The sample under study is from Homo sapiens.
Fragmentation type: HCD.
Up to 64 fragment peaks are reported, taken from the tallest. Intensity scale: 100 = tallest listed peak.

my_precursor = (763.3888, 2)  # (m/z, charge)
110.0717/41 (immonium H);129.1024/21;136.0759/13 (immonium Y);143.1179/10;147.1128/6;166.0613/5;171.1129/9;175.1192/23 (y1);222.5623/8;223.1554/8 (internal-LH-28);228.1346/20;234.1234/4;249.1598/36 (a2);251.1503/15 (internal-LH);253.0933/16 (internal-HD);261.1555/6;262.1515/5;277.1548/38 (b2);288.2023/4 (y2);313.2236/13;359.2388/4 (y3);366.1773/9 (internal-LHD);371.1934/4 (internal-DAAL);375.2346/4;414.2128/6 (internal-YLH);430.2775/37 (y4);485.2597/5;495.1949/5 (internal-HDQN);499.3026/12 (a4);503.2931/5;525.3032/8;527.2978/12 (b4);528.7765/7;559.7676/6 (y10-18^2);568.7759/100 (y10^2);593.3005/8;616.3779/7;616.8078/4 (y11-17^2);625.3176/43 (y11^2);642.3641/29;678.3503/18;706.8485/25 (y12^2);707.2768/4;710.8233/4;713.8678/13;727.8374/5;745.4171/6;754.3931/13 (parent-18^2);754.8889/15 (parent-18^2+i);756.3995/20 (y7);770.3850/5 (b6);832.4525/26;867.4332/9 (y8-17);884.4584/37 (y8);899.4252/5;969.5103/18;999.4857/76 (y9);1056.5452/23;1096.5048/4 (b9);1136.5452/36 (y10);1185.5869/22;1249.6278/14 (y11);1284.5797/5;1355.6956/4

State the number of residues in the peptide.
Length: 13 residues.

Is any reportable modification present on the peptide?
No, nothing to report.

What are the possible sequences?
IYLHDQNPDAALR
Conf.: 99%